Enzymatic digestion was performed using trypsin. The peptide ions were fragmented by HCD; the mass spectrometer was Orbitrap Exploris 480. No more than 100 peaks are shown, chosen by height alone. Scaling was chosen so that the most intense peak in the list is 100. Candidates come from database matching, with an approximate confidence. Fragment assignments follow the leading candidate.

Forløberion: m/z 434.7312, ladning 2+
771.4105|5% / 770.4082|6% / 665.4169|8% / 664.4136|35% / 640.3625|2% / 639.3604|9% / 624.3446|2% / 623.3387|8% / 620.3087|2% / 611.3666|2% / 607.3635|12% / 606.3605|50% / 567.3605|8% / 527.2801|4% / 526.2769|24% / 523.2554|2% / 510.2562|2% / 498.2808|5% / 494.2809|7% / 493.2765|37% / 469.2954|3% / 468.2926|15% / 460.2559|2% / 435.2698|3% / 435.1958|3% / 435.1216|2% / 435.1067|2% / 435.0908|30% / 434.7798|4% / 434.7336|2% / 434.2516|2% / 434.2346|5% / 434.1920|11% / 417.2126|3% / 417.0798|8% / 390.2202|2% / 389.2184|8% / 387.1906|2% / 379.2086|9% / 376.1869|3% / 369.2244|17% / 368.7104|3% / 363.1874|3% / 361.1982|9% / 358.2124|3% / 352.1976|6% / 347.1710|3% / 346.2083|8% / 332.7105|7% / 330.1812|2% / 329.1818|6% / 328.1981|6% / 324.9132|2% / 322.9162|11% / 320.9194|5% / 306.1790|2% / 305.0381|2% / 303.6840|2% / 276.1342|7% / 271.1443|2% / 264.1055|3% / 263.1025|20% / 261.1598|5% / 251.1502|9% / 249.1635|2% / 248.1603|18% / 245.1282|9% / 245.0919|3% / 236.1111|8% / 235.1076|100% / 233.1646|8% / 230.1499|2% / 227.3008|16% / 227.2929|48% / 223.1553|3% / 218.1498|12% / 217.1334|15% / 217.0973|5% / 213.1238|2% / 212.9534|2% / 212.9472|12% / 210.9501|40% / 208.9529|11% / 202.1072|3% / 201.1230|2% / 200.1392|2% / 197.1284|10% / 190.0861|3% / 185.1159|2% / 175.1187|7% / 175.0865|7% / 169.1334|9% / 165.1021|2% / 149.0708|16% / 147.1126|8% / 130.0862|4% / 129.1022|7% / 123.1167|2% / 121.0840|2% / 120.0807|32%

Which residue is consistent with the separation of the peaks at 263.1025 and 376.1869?
The separation is 113.0844, consistent with leucine or isoleucine (L/I) at residue mass 113.0841.

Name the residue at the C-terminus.
Lysine, K.

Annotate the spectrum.
147.11 y(1) +K, 218.15 y(2) +A, 346.21 y(3) +Q, 493.28 y(4) +F, 606.36 y(5) +L, 303.68 y(5)^2, 263.10 b(2) +DF, 376.19 b(3) +L, 523.26 b(4) +F, 129.10 y(1)-H2O, 130.09 y(1)-NH3, 200.14 y(2)-H2O, 201.12 y(2)-NH3, 328.20 y(3)-H2O, 329.18 y(3)-NH3, 245.09 b(2)-H2O, 235.11 a(2), 434.73 p^2, 347.17 int(FQA), 389.22 int(LFQ), 460.26 int(LFQA), 120.08 imm F, 121.08 imm F M+1, 236.11 a(2) M+1, 264.11 b(2) M+1, 390.22 int(LFQ) M+1, 494.28 y(4) M+1, 607.36 y(5) M+1

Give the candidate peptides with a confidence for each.
1) DFLFQAK	0.99
Likely interfering peptide: HLQFIPVVPPR, charge 3, m/z 434.93; its peaks: 175.12 y(1), 251.15 b(2), 369.22 y(3), 379.21 b(3), 468.29 y(4), 526.28 b(4), 567.36 y(5), 639.36 b(5), 664.41 y(6)